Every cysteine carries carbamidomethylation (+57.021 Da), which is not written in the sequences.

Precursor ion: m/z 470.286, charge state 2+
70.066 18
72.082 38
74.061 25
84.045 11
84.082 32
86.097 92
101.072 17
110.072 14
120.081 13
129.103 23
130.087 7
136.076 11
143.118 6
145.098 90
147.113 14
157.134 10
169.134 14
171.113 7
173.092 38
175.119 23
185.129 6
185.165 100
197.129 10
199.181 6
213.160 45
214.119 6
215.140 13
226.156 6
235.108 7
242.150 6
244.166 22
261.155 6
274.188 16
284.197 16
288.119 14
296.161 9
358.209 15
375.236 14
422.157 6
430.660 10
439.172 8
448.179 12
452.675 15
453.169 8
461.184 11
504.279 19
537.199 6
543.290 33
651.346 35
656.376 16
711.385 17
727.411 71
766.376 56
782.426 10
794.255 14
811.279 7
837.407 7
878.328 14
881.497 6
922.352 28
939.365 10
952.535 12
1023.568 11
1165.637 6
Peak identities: 147.113 (y1 +K); 244.166 (y2 +P); 358.209 (y3 +N); 543.290 (y5 +GQ); 656.376 (y6 +L); 727.411 (y7 +A); 213.160 (b2 +LV); 284.197 (b3 +A); 129.103 (y1-H2O); 130.087 (y1-NH3); 226.156 (y2-H2O); 185.165 (a2); 242.150 (internal ALG); 70.066 (imm. P); 72.082 (imm. V); 84.045 (imm. Q-NH3); 84.082 (imm. K-NH3); 86.097 (imm. L/I); 101.072 (imm. Q)
Call: LVALGQNPK
Conf.: confident, 99%
Elemental formula: C42H74N12O12
Calculated mass: 938.5549 Da
Share of listed intensity explained: 46%
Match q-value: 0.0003
Species: Sordaria macrospora
Measured neutral mass: 938.557 Da
Order not fixed by the main ion series: L1-V2, G5-Q6

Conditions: The sample analysed here came from Sordaria macrospora. The sample: material: mycelium; medium: Sordaria Westergaard's medium with 50 nM biotin and 40 mg/L arginine; time: 4 days growth; treatment: biotin boost 10 µM, 30 min; extract: biotin affinity purification (Strep-Tactin). Protease for the digest: trypsin. Mass spectrometer: Q Exactive HF. These are deconvoluted peaks, so an ion of higher charge, the precursor included, can appear at its 1+ m/z.